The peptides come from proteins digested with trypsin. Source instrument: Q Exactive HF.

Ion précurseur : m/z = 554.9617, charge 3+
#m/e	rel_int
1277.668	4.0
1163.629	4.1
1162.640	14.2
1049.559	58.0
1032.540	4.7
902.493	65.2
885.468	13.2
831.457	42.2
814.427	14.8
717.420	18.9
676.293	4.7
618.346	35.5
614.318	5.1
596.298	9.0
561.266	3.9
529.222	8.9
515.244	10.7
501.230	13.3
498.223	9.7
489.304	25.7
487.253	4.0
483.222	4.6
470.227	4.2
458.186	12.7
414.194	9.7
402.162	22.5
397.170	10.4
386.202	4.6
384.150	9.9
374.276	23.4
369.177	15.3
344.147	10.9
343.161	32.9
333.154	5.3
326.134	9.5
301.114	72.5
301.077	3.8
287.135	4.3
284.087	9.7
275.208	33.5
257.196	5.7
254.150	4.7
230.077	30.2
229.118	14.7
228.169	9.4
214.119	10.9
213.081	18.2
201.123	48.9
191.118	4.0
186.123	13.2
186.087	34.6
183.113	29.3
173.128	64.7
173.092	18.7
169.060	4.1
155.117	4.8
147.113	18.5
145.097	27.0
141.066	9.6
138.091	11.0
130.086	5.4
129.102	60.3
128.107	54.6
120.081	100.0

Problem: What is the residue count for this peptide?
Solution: Number of residues: 15.

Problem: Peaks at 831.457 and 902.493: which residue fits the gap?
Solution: Observed 71.036, residue mass 71.037, matched to alanine (A).

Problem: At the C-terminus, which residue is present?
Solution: K (lysine).

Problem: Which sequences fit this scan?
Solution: VTANDLFANVEDVKK
How sure: high

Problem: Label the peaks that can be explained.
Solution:
- imm. F, 120.081
- y1-H2O, 129.102
- y1-NH3, 130.086
- internal TA-CO, 145.097
- y1, 147.113
- internal TA, 173.092
- a2, 173.128
- b2-H2O, 183.113
- internal AN, 186.087
- internal NV-CO, 186.123
- b2, 201.123
- internal NV, 214.119
- internal VK, 228.169
- internal DL, 229.118
- internal ND, 230.077
- b3-H2O, 254.150
- y2-H2O, 257.196
- y2, 275.208
- internal TAN, 287.135
- internal AND, 301.114
- internal VED-H2O, 326.134
- internal FAN, 333.154
- internal NDL, 343.161
- internal VED, 344.147
- b4-NH3, 369.177
- y3, 374.276
- b4, 386.202
- internal TAND, 402.162
- internal NVED, 458.186
- b5-H2O, 483.222
- y4, 489.304
- b5, 501.230
- b6-H2O, 596.298
- b6, 614.318
- y5, 618.346
- y6, 717.420
- y7-NH3, 814.427
- y7, 831.457
- y8-NH3, 885.468
- y8, 902.493
- y9-NH3, 1032.540
- y9, 1049.559
- y10, 1162.640
- y11, 1277.668

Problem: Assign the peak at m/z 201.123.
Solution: m/z 201.123: b2, the first 2 residues (VT), charge 1+.

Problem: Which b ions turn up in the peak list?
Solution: b2, b4, b5 and b6.

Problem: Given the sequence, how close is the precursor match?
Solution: Referenced to the computed m/z of 554.9614, the error is +0.5 ppm.